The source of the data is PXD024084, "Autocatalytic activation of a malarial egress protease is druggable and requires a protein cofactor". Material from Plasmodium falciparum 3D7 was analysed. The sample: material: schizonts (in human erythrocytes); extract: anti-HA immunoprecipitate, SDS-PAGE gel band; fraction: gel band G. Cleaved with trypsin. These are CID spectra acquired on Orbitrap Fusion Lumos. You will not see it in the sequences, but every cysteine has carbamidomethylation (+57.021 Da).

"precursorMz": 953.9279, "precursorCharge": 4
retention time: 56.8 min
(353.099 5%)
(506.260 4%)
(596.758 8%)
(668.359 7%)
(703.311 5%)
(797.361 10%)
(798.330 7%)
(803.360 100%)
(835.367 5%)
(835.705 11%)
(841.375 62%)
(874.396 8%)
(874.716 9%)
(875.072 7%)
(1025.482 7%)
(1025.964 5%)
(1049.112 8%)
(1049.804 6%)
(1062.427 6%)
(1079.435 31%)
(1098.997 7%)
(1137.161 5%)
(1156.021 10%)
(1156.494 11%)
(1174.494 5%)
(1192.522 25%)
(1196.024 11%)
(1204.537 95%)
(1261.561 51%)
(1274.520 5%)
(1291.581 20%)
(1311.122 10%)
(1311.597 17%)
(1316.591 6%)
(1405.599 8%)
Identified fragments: y6 (668.359), y14²⁺ (797.361), y18²⁺ (1025.482), y19²⁺ +M[Oxidation] (1098.997), y20²⁺ +N (1156.021), y21²⁺ +P (1204.537), y21³⁺ (803.360), y22²⁺ +N (1261.561), y22³⁺ (841.375), y23³⁺ +V (874.396), b8 (1079.435), b9 +I (1192.522), b9²⁺ (596.758), b10 +V (1291.581), b11 +N (1405.599), b11²⁺ (703.311), b26³⁺ (1049.112), y21-NH3²⁺ (1196.024), b9-H2O (1174.494)
Candidates:
1. EHYIYDEEIVNPNM[Oxidation]DNINTHTEEDNVYVSATK	probable
Formula: C163H242N42O62S
Monoisotopic mass: 3811.6795 Da
Precursor mass error: +0.8 ppm
Explained intensity: 80%
Bond coverage: 9 of 31
Neutral mass: 3811.682 Da